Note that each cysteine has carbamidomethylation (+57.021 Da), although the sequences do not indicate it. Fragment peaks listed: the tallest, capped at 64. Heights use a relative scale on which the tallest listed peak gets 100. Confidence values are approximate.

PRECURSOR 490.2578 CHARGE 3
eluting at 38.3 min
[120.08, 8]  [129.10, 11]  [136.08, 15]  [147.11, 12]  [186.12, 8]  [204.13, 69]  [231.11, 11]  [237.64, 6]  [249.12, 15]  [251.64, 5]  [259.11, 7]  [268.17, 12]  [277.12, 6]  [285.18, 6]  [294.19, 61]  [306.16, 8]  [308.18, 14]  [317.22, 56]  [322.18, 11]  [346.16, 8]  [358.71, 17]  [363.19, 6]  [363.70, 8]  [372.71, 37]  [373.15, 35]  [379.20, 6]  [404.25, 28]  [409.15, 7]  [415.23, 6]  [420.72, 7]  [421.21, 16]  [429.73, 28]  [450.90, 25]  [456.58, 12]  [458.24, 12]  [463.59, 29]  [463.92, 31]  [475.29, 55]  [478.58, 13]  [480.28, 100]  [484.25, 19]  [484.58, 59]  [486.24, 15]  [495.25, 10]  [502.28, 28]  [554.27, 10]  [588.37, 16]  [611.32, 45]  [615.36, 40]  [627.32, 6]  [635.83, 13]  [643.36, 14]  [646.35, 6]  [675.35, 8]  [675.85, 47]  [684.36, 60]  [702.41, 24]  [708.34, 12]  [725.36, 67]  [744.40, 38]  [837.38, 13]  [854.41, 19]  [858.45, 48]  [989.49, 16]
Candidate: TPRFLENMYIGK
Reliability: 99%
Chemical formula: C67H105N17O18S | Theoretical neutral mass: 1467.7544 Da | Share of listed intensity explained: 68% | Neutral mass: 1467.752 Da | Residues the ladder does not order: R3-F4
Peak annotations:
[120.08, 8](F immonium)  [129.10, 11](y1-H2O)  [136.08, 15](Y immonium)  [147.11, 12](y1)  [186.12, 8](y2-H2O)  [204.13, 69](y2)  [231.11, 11](?)  [237.64, 6](?)  [249.12, 15](?)  [251.64, 5](b4++)  [259.11, 7](?)  [268.17, 12](?)  [277.12, 6](?)  [285.18, 6](?)  [294.19, 61](?)  [306.16, 8](y5++)  [308.18, 14](b5++)  [317.22, 56](y3)  [322.18, 11](?)  [346.16, 8](?)  [358.71, 17](?)  [363.19, 6](y6++)  [363.70, 8](b6-H2O++)  [372.71, 37](b6++)  [373.15, 35](?)  [379.20, 6](?)  [404.25, 28](?)  [409.15, 7](internal NMY)  [415.23, 6](?)  [420.72, 7](b7-H2O++)  [421.21, 16](b7-NH3++)  [429.73, 28](b7++)  [450.90, 25](?)  [456.58, 12](y11+++)  [458.24, 12](?)  [463.59, 29](?)  [463.92, 31](?)  [475.29, 55](?)  [478.58, 13](?)  [480.28, 100](y4)  [484.25, 19](y8++)  [484.58, 59](p-NH3+++)  [486.24, 15](?)  [495.25, 10](b8++)  [502.28, 28](b4)  [554.27, 10](?)  [588.37, 16](?)  [611.32, 45](y5)  [615.36, 40](b5)  [627.32, 6](y10-NH3++)  [635.83, 13](y10++)  [643.36, 14](internal PRFLE)  [646.35, 6](?)  [675.35, 8](y11-H2O++)  [675.85, 47](y11-NH3++)  [684.36, 60](y11++)  [702.41, 24](?)  [708.34, 12](y6-NH3)  [725.36, 67](y6)  [744.40, 38](b6)  [837.38, 13](y7-NH3)  [854.41, 19](y7)  [858.45, 48](b7)  [989.49, 16](b8)

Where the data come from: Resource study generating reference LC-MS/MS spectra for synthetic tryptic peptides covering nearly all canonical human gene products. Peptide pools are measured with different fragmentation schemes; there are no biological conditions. Sample details: run type: standard. How were the ions fragmented? By HCD. These are synthetic peptides, not a digest.